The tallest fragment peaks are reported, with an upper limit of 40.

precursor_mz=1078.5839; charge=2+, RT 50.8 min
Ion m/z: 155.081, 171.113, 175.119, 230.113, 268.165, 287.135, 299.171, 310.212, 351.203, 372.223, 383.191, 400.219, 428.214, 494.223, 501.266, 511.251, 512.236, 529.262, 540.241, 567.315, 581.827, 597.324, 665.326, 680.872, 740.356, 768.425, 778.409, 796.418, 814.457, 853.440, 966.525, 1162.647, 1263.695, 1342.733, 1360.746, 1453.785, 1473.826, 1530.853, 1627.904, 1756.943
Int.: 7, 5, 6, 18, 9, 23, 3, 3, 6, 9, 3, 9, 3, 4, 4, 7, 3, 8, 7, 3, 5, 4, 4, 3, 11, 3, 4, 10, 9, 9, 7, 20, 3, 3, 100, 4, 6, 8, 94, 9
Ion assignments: {"y1": 175.119, "y4": 540.241, "y6": 740.356, "y7": 853.440, "y8": 966.525, "y10": 1162.647, "y10++": 581.827, "y11": 1263.695, "y12": 1360.746, "y12++": 680.872, "y13": 1473.826, "y14": 1530.853, "y15": 1627.904, "y15++": 814.457, "y16": 1756.943, "b2": 230.113, "b3": 287.135, "b4": 400.219, "b5": 529.262, "b8": 796.418, "y12-H2O": 1342.733, "b4-NH3": 383.191, "b5-H2O": 511.251, "b5-NH3": 512.236, "b7-H2O": 665.326, "b8-H2O": 778.409, "a4": 372.223, "a5": 501.266, "a8": 768.425, "internal PG": 155.081, "internal GL": 171.113, "internal PGL": 268.165, "internal QGL": 299.171, "internal PVI": 310.212, "internal QGLE": 428.214}
Candidate: TQGLEPGLPTPVIITVYSDR (99%)
Modifications: none
Molecular formula: C97H158N24O31
Calculated mass: 2155.1525 Da
Intensity explained: 95%
Bond coverage: 14 of 19
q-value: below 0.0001
Order not fixed by the main ion series: T1-Q2, P11-V12, T15-V16, Y17-D19

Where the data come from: Protein cleavage by trypsin. The data come from Q Exactive.